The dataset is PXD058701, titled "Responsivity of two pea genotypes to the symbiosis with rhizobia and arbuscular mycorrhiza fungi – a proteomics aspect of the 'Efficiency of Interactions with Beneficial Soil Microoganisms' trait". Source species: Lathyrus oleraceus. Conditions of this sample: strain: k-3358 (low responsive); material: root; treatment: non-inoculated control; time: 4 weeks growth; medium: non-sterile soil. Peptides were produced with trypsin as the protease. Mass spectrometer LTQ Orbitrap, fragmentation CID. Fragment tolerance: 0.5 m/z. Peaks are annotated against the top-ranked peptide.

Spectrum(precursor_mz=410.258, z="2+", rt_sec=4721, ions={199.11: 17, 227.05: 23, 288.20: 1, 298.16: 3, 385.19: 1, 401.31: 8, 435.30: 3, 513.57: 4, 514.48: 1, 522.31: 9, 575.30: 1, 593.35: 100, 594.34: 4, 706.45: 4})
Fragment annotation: 288.20: y2; 435.30: y3; 522.31: y4; 593.35: y5; 706.45: y6; 227.05: b2; 298.16: b3; 385.19: b4; 575.30: y5-H2O; 199.11: a2; 401.31: p-H2O^2; 594.34: y5 13C
Leading candidate: ILASFIR
Confidence in the match: near certain
PTMs: none
Formula: C39H66N10O9
Theoretical neutral mass: 818.5014 Da
Matched intensity: 97%
Source protein: Peroxidase (KIW84_014612, A0A9D5GZU2)
Organism: Pisum sativum